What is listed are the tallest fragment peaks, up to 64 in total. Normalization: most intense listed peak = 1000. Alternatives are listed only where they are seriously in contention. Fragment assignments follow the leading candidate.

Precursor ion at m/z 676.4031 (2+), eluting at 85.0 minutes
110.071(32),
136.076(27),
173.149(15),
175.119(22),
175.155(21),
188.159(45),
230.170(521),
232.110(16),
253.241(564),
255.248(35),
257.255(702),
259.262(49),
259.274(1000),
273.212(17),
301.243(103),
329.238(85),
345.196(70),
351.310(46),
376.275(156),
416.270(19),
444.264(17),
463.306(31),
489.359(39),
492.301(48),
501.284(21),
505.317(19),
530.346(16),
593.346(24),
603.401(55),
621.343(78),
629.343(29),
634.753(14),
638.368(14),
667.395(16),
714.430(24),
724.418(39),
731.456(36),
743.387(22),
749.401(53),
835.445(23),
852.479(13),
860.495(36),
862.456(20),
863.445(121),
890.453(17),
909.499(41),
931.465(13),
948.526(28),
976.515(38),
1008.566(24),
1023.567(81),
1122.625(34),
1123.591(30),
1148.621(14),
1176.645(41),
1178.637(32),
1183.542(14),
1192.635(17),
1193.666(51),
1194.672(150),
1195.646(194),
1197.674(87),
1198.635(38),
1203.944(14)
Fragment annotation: 376.28 is y(1) +K[+229.1629] | 489.36 is y(2) +I | 603.40 is y(3) +N | 731.46 is y(4) +Q | 860.50 is y(5) +E | 1023.57 is y(6) +Y | 329.24 is b(1) +[+229.1629]-V | 492.30 is b(2) +Y | 621.34 is b(3) +E | 749.40 is b(4) +Q | 863.45 is b(5) +N | 714.43 is y(4)-NH3 | 301.24 is a(1) | 593.35 is a(3) | 835.45 is a(5) | 667.40 is prec-H2O(2+) | 136.08 is imm Y | 230.17 is whole tag
ID: [+229.1629]-VYEQNIK[+229.1629], confident
Elemental formula: C56[13C]8H104N12[15N]2O17 | Mass error: +0.3 ppm | Cleavages seen: 6 of 6 | Protein match: Uncharacterized protein (MGAL_10B090613, A0A8B6CEQ5) | Location: 309-315 | Organism: Mytilus galloprovincialis | Measured neutral mass: 1350.792 Da | Stretches of unproven order: none

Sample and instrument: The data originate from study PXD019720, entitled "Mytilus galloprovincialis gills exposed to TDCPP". The sample under study is from Mytilus galloprovincialis. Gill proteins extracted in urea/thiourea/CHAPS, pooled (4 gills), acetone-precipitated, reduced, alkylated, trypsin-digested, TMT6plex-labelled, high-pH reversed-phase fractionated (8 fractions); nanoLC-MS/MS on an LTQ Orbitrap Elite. The sample: run type: fraction series; material: gills; mixed conditions: control, solvent control (acetone) and TDCPP 10 µg/L at 7 and 28 days; extract: high pH reversed-phase peptide fraction; fraction: fraction 4. The peptides result from digestion with trypsin. The measurements were made on LTQ Orbitrap Elite.